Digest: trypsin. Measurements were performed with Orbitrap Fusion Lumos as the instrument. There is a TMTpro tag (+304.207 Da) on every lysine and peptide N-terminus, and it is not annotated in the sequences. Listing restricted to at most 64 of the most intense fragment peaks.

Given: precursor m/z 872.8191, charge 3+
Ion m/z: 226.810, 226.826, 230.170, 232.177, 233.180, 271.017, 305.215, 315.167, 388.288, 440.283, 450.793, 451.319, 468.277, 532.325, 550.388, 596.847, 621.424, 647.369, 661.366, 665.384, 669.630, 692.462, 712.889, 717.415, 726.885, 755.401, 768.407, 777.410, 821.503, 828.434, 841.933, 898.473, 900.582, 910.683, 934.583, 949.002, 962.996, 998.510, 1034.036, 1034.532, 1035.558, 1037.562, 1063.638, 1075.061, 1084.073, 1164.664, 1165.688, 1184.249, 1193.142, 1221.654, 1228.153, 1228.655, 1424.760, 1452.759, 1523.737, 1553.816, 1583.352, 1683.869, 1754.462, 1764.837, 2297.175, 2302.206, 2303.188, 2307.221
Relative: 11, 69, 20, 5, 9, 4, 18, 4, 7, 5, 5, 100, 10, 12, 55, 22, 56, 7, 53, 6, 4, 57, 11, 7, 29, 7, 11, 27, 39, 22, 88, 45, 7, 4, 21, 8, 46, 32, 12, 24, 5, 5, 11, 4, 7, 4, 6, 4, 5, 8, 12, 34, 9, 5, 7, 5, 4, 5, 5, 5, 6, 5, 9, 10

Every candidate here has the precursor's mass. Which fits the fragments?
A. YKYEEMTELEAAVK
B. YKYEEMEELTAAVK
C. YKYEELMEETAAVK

Candidate A. Count of matched b and y ions: 24 for A, 21 for B and 18 for C.

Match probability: 99%
Interpreted peaks:
y1+ 451.319
b8++ 841.933
y4+ 692.462
y3+ 621.424
y2+ 550.388
b5++ 661.366
b10++ 962.996
b9++ 898.473
y5+ 821.503
b11++ 998.510
b6++ 726.885
b7++ 777.410
b12++ iso1 1034.532
b4++ 596.847
y6+ 934.583
cleaved tag 305.215
b12++ 1034.036
b3++ 532.325
y10++ 712.889
b3+ 1063.638
b7-H2O++ 768.407
b1+ 468.277
y10+ 1424.760
b2+ 900.582
b7+ 1553.816
b2++ 450.793
a1+ 440.283
b6+ 1452.759
b13-NH3++ 1075.061